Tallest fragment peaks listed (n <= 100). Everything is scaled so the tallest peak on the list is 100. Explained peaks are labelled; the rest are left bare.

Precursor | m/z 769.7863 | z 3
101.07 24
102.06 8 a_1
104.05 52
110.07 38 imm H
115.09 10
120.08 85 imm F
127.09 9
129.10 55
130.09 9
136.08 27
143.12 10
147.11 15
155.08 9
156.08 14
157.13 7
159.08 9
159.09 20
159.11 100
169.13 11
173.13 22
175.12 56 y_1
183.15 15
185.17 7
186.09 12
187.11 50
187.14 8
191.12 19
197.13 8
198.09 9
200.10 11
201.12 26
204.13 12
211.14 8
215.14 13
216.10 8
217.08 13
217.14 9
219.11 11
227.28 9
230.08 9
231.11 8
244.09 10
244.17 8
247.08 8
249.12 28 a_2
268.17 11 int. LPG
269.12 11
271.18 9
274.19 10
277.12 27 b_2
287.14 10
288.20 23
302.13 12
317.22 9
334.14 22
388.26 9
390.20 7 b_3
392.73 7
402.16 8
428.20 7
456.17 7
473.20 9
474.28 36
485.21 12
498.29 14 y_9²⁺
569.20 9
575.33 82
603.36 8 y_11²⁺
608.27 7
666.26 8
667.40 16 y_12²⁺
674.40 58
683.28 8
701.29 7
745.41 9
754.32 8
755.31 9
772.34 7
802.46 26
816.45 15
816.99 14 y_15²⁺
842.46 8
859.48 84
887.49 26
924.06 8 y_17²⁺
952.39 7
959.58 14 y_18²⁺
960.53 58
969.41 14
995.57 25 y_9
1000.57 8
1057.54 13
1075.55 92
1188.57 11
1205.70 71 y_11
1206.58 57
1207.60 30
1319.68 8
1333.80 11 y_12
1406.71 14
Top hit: EFIATLVSIKPLPGLHLTTTR
Posterior probability: 90%
Lower-ranked matches: none
Modifications: none
Theoretical neutral mass: 2306.3362 Da
Matched intensity: 22%
Bond coverage: 8 of 20
Measured neutral mass: 2306.337 Da

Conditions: The enzyme used for digestion was trypsin. The method of fragmentation was HCD.